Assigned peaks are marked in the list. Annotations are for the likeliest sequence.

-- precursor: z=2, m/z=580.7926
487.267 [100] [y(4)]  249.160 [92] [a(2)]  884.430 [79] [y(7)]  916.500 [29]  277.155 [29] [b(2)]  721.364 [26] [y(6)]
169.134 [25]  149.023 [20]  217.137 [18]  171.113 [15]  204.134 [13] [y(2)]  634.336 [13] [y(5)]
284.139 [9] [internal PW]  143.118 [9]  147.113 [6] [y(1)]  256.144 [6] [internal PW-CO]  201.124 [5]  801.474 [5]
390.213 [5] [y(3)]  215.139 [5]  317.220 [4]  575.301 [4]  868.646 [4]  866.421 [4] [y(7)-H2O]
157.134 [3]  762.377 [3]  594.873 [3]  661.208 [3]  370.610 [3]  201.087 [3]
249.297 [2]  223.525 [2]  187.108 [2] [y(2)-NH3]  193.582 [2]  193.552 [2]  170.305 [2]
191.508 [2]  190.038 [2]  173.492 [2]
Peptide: LYYSFPWGK (prob. 0.99)
Formula: C60H77N11O13
Monoisotopic mass: 1159.5702 Da
Intensity explained: 68%
Source protein: DNA polymerase subunit gamma-2 (Polg2, Q9QZM2)
Location: 263-271
Species: Mus musculus
Precursor neutral mass: 1159.571 Da
Order taken from the database: L1-Y2

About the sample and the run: The material is from Mus musculus. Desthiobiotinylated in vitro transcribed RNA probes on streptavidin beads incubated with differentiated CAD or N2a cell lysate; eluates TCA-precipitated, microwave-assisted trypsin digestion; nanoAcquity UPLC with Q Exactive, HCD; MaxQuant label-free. The sample: material: RNA pull-down eluate from differentiated neuronal cell lysate; extract: desthiobiotinylated RNA affinity purification. The digesting enzyme was trypsin. Mass spectrometer used: Q Exactive HF. Fragment peaks have been charge-reduced to 1+ wherever their charge could be determined.